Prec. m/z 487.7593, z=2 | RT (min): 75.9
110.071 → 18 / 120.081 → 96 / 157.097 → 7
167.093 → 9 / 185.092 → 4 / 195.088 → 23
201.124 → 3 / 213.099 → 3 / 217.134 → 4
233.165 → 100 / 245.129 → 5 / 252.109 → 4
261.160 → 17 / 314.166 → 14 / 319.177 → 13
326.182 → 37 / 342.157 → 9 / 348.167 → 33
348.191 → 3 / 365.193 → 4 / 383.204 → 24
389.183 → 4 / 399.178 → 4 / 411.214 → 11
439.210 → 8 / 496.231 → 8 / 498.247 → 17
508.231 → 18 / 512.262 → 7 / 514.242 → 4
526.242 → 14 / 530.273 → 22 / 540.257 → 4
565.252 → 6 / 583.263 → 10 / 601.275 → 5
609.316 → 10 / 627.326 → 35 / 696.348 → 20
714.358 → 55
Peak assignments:
  326.182 y3 +HGL
  383.204 y4 +G
  530.273 y5 +F
  627.326 y6 +P
  314.166 y6++
  714.358 y7 +S
  261.160 b2 +FI
  348.191 b3 +S
  365.193 y4-H2O
  696.348 y7-H2O
  233.165 a2
  157.097 SP-CO internal
  167.093 GH-CO internal
  185.092 SP internal
  195.088 GH internal
  201.124 IS internal
  217.134 PF-CO internal
  245.129 PF internal
  252.109 GHG internal
  342.157 FGH internal
  389.183 SPFG internal
  399.178 FGHG internal
  439.210 PFGH internal
  496.231 PFGHG internal
  110.071 imm. H
  120.081 imm. F
ID: FISPFGHGL
ID confidence: secure, 99%
Lower-ranked matches: none in contention
Mods: none | Chemical formula: C48H67N11O11 | Calculated mass: 973.5022 Da | Precursor mass error: +1.9 ppm | Explained intensity: 77% | Backbone bonds with an ion: 5 of 8 | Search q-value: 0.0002 | Precursor neutral mass: 973.504 Da | Order not fixed by the main ion series: F1-I2, H7-L9

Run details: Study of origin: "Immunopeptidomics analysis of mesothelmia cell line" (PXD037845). The sample analysed here came from Homo sapiens. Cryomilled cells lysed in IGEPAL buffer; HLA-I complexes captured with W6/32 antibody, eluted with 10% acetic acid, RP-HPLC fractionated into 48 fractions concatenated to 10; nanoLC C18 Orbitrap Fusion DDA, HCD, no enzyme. Enzyme: none (no digestion step). The mass spectrometer was Orbitrap Fusion.